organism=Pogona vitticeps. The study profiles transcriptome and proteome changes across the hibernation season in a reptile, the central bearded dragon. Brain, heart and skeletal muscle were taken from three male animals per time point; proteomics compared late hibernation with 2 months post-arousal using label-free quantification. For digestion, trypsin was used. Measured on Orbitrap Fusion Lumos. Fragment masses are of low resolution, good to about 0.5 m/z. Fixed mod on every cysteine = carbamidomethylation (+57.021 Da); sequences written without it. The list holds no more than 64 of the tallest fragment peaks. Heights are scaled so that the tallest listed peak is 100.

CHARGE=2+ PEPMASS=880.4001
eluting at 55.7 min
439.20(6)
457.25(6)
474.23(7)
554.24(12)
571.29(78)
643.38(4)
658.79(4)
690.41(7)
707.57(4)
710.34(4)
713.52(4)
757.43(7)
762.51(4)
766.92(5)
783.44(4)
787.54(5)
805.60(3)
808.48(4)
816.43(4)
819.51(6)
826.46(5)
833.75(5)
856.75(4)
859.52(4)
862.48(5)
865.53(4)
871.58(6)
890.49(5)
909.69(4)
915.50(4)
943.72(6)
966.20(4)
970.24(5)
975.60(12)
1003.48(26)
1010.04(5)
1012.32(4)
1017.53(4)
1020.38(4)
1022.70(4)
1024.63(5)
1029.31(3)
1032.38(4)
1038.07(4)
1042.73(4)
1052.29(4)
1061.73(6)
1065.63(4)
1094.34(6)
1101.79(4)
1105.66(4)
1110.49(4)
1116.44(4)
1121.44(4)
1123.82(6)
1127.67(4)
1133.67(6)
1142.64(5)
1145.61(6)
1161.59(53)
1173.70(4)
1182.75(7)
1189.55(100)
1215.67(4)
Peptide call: FRAEADEALWPPEDN
Match probability: 0.90
Also possible: none in contention
PTMs: none; Explained intensity: 59%; Backbone bonds with an ion: 6 of 14; Protein match: Nestin (NES, A0A6J0U1R6); Location: 1957-1971; Organism: Pogona vitticeps; Order not fixed by the main ion series: F1-D6, P12-N15
Matched peaks: 474.23: y4+, 571.29: y5+, 757.43: y6+, 690.41: b6+, 819.51: b7+, 890.49: b8+, 1003.48: b9+, 1189.55: b10+, 457.25: y4-NH3+, 554.24: y5-NH3+, 862.48: a8+, 975.60: a9+, 1161.59: a10+